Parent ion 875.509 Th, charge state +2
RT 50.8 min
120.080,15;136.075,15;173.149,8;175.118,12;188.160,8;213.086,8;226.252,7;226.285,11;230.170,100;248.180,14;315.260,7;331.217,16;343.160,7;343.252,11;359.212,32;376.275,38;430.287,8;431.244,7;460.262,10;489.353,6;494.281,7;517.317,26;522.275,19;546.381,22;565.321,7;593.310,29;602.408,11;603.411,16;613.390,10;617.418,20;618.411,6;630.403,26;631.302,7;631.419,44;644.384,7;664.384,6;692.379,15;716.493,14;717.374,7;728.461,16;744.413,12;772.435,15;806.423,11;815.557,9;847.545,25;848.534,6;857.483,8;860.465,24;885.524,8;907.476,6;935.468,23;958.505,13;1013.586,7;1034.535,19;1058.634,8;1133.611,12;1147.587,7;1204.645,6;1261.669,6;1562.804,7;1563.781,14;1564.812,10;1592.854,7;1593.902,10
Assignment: [TMT6plex]-EYAVNEVVAGIK[TMT6plex]
Estimated confidence: 99%
Modified residues: a TMT 6/10/11-plex tag on the N-terminus and a TMT 6/10/11-plex tag on K12 | Chemical formula: C74[13C]8H134N16[15N]2O23 | Calculated mass: 1749.0078 Da | Order not shown by the fragments: none
Matched peaks: 230.17 whole tag, 376.28 y1+, 359.21 b1+, 593.31 b3+, 935.47 b6+, 546.38 y3+, 617.42 y4+, 1034.54 b7+, 522.28 b2+, 331.22 a1+, 692.38 b4+, 136.08 immonium Y, 716.49 y5+, 1133.61 b8+, 806.42 b5+, 815.56 y6+, 1058.63 y8+, 494.28 a2+, 565.32 a3+, 343.16 int. VNE, 907.48 a6+, 664.38 a4+, 1204.65 b9+, 489.35 y2+, 1261.67 b10+

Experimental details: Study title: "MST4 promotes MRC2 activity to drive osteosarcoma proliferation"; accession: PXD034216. Sample source (organism): Homo sapiens. Recorded for this sample: strain: SaOS-2; material: osteosarcoma cells; tmt mix: MST4 overexpression and empty vector control, three replicates each. Proteolytic enzyme: trypsin. MS instrument: Orbitrap Fusion | fragmentation: HCD.